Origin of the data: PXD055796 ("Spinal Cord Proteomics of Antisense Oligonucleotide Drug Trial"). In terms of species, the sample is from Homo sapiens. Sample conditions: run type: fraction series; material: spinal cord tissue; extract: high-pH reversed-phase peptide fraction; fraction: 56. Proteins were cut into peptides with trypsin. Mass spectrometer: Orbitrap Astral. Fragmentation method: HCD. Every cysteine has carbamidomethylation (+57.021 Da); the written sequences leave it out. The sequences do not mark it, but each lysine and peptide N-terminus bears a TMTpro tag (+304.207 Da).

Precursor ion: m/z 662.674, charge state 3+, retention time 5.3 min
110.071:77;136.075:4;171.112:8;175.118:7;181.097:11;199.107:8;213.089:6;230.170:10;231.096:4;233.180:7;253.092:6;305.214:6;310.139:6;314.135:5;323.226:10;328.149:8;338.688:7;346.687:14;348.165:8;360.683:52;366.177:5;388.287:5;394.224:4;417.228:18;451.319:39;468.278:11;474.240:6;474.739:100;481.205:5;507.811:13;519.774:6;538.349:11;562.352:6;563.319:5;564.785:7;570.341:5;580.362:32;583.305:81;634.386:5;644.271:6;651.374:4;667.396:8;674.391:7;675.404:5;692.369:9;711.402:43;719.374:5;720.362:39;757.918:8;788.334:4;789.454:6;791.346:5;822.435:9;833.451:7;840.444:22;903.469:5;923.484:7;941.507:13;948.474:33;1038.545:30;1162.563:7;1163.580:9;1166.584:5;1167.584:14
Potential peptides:
- YDHLDPTEMEK, 99%
Intensity explained: 76%; Backbone bonds with an ion: 9 of 10; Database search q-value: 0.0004; From protein: Heat shock 70 kDa protein 4L (HSPA4L, O95757); Species: Homo sapiens; Order taken from the database: P6-T7
Peak assignments:
474.739  b5 2+
583.305  b2
110.071  immonium H
360.683  b3 2+
711.402  y3
451.319  y1
720.362  b3
948.474  b5
580.362  y2
1038.545  y6
840.444  y4
417.228  b4 2+
181.097  internal PT-H2O
468.278  b1
692.369  a3
822.435  y4-H2O
199.107  internal PT
328.149  internal PTE
171.112  internal PT-CO
833.451  b4
923.484  y5-H2O
564.785  b7-H2O 2+
310.139  internal PTE-H2O
305.214  tag ion
213.089  internal DP
253.092  internal DH
519.774  y6 2+
562.352  y2-H2O
366.177  internal DHL
314.135  internal DPT
481.205  internal DHLD
231.096  internal TE
136.075  immonium Y